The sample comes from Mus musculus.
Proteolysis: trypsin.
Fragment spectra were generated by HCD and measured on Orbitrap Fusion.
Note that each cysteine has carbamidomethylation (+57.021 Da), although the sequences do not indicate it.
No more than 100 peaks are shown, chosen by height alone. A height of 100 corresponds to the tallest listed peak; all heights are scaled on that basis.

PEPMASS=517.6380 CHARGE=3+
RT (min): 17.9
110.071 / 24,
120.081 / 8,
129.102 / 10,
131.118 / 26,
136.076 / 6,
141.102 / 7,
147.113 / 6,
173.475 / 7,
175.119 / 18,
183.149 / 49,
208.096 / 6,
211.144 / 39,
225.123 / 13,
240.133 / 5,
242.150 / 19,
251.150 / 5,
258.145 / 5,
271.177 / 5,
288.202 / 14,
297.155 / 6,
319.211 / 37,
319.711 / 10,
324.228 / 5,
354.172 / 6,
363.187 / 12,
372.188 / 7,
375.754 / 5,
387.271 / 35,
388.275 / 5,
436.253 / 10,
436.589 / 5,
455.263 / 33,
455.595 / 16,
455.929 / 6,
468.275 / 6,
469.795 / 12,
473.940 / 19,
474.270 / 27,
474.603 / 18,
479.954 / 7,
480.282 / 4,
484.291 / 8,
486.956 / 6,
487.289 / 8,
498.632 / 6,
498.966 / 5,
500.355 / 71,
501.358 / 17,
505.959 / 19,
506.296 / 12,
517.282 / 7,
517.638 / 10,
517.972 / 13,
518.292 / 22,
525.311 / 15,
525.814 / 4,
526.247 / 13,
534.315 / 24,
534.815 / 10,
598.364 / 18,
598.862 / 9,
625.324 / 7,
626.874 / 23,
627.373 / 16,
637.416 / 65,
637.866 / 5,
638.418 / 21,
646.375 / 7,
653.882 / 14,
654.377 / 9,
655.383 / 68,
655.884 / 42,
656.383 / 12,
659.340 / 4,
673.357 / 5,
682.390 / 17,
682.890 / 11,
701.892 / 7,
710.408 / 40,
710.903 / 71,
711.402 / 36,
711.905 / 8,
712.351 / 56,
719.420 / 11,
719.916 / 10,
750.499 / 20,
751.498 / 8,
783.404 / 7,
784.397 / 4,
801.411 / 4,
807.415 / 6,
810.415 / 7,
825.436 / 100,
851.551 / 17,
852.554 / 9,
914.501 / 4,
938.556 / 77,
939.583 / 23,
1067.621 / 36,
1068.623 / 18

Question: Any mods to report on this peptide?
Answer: No modification to report.

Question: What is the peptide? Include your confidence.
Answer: NIQKESTLHLVLR (confidence 0.99)

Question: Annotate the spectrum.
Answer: 175.119 = y1, 288.202 = y2, 387.271 = y3, 500.355 = y4, 637.416 = y5, 319.211 = y5^2+, 750.499 = y6, 375.754 = y6^2+, 851.551 = y7, 469.795 = y8^2+, 1067.621 = y9, 534.315 = y9^2+, 598.364 = y10^2+, 484.291 = b4, 801.411 = b7, 914.501 = b8, 271.177 = y2-17, 525.311 = y9-18^2+, 653.882 = y11-17^2+, 783.404 = b7-18, 517.638 = p^3+, 110.071 = Imm-H, 319.711 = y5^2+ 13C, 388.275 = y3 13C, 501.358 = y4 13C, 517.972 = p^3+ 13C, 525.814 = y9-18^2+ 13C, 534.815 = y9^2+ 13C, 598.862 = y10^2+ 13C, 638.418 = y5 13C, 751.498 = y6 13C, 852.554 = y7 13C, 1068.623 = y9 13C

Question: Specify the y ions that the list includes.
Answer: y1, y2, y3, y4, y5, y6, y7, y8, y9 and y10.

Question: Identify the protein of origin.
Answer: Ubiquitin-ribosomal protein eS31 fusion protein (Rps27a, P62983), residues 60 to 72; the same sequence is also encoded elsewhere (other genes: 6).